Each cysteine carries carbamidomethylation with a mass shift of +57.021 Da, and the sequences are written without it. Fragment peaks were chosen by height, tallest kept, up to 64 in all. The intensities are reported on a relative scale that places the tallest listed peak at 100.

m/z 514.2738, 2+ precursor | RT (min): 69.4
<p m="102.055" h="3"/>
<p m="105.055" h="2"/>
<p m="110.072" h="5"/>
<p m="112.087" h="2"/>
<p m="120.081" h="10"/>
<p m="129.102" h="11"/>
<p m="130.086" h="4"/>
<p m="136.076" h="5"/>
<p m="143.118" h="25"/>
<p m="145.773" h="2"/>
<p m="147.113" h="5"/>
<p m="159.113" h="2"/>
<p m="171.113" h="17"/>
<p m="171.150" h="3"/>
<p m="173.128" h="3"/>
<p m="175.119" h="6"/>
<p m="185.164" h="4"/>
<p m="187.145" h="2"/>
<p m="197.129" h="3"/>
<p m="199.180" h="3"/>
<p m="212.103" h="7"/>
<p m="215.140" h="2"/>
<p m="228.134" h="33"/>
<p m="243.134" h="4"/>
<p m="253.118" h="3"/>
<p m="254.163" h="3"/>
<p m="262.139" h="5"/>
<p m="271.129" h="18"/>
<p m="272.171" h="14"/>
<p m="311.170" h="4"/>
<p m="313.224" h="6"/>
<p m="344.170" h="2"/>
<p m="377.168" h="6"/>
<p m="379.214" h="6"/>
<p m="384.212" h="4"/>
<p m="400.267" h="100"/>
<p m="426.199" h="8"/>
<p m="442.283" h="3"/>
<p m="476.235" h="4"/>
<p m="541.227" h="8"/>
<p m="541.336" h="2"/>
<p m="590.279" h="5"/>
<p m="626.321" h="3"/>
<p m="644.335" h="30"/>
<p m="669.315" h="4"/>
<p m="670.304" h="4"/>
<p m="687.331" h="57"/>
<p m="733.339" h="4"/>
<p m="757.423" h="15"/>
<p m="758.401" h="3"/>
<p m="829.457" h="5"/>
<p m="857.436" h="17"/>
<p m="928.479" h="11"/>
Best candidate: VAGLPNVDDK
Confidence: 99%
Runners-up: none close
Modified residues: none | Molecular formula: C44H74N12O16 | Monoisotopic mass: 1026.5346 Da | Error: -1.5 ppm | Bond coverage: 9 of 9 | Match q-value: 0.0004 | Protein: Cytochrome B pre-mRNA-processing protein 6 (CBP6, P07253) | Protein's organism: Saccharomyces cerevisiae | Precursor neutral mass: 1026.533 Da | Residues whose order the peaks leave open: none
Peak identities:
129.102  y1-H2O
130.086  y1-NH3
143.118  a2
147.113  y1
171.113  b2
228.134  b3
262.139  y2
311.170  int(PNV)
344.170  y6^2
377.168  y3
426.199  int(PNVD)
476.235  y4
541.227  int(PNVDD)
590.279  y5
669.315  y6-H2O
670.304  y6-NH3
687.331  y6
857.436  y8
928.479  y9

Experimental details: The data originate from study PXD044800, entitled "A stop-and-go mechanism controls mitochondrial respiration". The sample analysed here came from Saccharomyces cerevisiae. Proteolysis: trypsin. Measured on Orbitrap Exploris 480.